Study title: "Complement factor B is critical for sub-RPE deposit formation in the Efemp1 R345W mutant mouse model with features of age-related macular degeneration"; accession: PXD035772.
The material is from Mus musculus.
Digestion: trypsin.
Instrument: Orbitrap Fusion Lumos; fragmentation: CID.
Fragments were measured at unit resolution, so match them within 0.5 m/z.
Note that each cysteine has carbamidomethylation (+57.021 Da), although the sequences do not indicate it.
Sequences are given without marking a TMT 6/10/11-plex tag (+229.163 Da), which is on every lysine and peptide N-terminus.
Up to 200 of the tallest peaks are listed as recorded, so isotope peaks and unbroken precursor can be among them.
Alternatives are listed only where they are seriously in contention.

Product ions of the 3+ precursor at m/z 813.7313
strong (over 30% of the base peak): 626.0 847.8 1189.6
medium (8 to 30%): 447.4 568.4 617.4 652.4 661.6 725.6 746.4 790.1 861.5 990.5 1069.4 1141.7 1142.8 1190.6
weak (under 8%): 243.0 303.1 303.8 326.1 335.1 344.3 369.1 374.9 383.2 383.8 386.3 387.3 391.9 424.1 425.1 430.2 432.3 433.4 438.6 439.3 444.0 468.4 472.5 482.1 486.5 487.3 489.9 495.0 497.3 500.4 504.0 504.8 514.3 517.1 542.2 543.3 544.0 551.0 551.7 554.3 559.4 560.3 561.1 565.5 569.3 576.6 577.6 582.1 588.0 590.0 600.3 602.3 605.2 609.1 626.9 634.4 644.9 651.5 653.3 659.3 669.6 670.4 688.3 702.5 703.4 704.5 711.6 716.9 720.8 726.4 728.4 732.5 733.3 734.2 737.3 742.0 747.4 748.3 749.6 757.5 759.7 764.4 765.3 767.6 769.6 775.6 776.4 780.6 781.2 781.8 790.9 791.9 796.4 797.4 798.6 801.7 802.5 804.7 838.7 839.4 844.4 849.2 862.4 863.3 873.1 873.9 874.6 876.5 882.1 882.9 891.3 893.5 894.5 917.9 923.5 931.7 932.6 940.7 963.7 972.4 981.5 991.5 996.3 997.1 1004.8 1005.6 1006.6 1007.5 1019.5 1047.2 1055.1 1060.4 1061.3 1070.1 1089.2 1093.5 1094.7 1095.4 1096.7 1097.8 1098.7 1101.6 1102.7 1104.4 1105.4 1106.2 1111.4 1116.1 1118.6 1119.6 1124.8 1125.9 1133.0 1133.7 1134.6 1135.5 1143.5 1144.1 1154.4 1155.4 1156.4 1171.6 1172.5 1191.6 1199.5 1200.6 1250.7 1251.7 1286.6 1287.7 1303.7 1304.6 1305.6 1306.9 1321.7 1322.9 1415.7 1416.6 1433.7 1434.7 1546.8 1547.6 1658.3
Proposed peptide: RQHNQLEDAQEDSVQEGAR (prob. 0.99)
Modified residues: only the fixed ones
Formula: C95[13C]4H160N33[15N]O38
Calculated monoisotopic mass: 2438.1737 Da
Bonds covered: 15 of 18
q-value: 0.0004
Protein: Rootletin (Crocc, Q8CJ40)
Location: 639-657
Protein's organism: Mus musculus
Observed mass: 2438.172 Da
Annotation:
ion	m/z
y3	303.1
b4++	383.2
y4	432.3
b5++	447.4
b6++	504.0
y5	560.3
y5 13C	561.1
b7++	568.4
b8++	626.0
b3	651.5
b9-H2O++	652.4
y6	659.3
b9++	661.6
b10++	725.6
y7	746.4
b11++	790.1
b12++	847.8
y8	861.5
y8 13C	862.4
b14++	940.7
y17++	963.7
y9	990.5
y9 13C	991.5
b16++	1069.4
y11	1189.6
y11 13C	1190.6
b8	1250.7
y12	1304.6
y12 13C	1305.6
b9	1321.7
b9 13C	1322.9
y13	1433.7